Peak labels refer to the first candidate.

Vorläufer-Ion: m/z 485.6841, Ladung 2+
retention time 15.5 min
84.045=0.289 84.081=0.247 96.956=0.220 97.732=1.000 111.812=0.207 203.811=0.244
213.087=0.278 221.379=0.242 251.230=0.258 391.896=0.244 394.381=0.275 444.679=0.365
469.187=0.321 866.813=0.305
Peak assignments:
y3 469.19
immonium E-H2O 84.05
Proposed sequence: QEDEM(ox)M(ox)R
ID confidence: 60%
Runners-up: none

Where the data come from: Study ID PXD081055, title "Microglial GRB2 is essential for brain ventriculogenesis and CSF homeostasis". Species of origin: Mus musculus. Sample conditions: material: whole brain; genotype: wild type (Grb2 fl/fl control). The digestion used trypsin. Fragment spectra were generated by HCD and measured on Q Exactive Plus.